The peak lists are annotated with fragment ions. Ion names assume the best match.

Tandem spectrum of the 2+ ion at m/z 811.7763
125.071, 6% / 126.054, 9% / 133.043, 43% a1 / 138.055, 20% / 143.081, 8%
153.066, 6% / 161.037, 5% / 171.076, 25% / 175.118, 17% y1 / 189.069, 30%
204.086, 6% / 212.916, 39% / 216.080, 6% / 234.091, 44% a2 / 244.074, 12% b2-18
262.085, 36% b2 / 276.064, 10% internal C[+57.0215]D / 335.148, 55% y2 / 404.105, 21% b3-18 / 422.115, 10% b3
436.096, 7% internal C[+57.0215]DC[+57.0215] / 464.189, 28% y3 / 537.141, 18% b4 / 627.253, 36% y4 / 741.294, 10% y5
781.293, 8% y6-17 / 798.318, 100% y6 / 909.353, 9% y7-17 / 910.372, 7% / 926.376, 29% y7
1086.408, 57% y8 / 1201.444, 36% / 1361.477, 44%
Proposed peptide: C[+57.0215]TC[+57.0215]DC[+57.0215]QGNYEC[+57.0215]R (high, 99%)
Chemical formula: C59H91N21O25S4; Precursor error: +0.2 ppm; Cleavages seen: 10 of 11; From protein: Uncharacterized protein (DPMN_031324, A0A9D4RH80); Protein positions: 1819-1830; Measured neutral mass: 1621.538 Da; Order not shown by the fragments: C1-T2

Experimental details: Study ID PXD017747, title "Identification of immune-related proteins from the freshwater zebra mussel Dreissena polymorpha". Species: Dreissena polymorpha. Enzymatic digestion was performed using trypsin. The instrument was Q Exactive HF.